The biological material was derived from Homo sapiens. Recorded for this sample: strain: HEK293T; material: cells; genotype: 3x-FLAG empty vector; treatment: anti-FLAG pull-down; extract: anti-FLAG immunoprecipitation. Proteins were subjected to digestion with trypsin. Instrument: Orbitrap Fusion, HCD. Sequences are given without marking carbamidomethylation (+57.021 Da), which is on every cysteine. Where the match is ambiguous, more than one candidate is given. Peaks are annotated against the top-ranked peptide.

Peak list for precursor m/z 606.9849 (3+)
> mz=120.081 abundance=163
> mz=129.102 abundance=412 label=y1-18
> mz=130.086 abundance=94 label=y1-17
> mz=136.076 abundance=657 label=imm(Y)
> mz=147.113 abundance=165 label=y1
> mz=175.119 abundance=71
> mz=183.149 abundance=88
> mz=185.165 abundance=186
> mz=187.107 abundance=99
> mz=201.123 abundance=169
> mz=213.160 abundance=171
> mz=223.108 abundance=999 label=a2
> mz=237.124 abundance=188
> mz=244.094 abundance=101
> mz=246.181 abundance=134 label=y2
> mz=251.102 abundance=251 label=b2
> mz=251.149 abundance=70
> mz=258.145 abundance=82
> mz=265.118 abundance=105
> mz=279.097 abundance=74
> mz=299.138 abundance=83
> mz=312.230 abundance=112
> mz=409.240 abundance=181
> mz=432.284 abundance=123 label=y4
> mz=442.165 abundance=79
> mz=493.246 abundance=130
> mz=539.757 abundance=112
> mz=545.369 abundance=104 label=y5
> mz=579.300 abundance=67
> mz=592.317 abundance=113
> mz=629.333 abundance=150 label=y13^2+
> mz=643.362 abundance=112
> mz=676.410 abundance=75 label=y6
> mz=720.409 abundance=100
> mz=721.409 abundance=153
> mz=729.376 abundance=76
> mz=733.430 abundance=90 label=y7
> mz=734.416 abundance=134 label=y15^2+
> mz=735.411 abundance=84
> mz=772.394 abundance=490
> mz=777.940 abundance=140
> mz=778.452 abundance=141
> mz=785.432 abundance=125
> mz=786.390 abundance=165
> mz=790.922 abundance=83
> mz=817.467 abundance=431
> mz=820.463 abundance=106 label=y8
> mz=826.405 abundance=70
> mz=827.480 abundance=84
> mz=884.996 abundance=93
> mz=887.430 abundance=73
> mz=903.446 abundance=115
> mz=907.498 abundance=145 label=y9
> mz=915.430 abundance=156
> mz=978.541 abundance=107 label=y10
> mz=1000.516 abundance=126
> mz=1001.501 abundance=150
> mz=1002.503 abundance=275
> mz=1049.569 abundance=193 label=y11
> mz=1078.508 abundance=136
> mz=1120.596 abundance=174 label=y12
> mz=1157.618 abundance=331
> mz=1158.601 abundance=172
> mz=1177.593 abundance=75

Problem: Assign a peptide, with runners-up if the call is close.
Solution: SYTPLHAAASSGMISVVK
Probability: 99%
Could also be: nothing close
Apparently also in the isolation window: GADINAPDKHHITPLLSAVYEGHVSCVK/5 at m/z 606.51, with b3 244.094, y4 493.246, y5 592.317, y6 729.376, y7 786.390, y9 1078.508